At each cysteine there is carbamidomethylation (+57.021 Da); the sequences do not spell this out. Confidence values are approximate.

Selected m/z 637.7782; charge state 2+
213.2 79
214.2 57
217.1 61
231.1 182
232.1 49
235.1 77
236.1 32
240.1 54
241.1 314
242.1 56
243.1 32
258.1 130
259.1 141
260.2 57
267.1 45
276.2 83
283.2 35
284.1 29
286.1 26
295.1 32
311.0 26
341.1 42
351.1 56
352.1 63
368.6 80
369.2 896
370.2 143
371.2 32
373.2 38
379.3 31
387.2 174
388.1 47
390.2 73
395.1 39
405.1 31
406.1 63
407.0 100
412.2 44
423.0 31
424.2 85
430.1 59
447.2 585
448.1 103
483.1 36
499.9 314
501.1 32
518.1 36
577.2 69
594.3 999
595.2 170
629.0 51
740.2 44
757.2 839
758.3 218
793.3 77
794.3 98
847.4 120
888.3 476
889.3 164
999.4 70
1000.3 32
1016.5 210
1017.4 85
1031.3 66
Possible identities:
1. EEQMYFGNTR - almost certain
PTMs: none; Monoisotopic mass: 1273.5397 Da; Precursor mass error: +1.7 ppm; Share of listed intensity explained: 75%; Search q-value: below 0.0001; Protein's organism: Bacillus subtilis; Residues whose order the peaks leave open: T9-R10
Peak annotations: a2 at 231.1, b2-H2O at 241.1, y2-H2O at 258.1, b2 at 259.1, y2 at 276.2, b3-H2O at 369.2, y3-NH3 at 373.2, y6++ at 379.3, b3 at 387.2, b3 isotope at 388.1, y3 at 390.2, y4-NH3 at 430.1, y4 at 447.2, y4 isotope at 448.1, y8-H2O++ at 499.9, b4 at 518.1, y5-NH3 at 577.2, y5 at 594.3, y5 isotope at 595.2, y6-NH3 at 740.2, y6 at 757.2, y6 isotope at 758.3, y7 at 888.3, y7 isotope at 889.3, y8 at 1016.5, y8 isotope at 1017.4

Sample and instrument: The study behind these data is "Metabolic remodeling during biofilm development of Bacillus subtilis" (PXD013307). Derived from Bacillus subtilis subsp. subtilis NCIB 3610 = ATCC 6051 = DSM 10. Sample conditions: strain: NCIB 3610; material: pellicle biofilm cells; time: 32 h. Enzyme used for proteolysis: trypsin. The technique used to fragment the peptides was HCD. The fragment scans are low resolution (about ±0.5 m/z).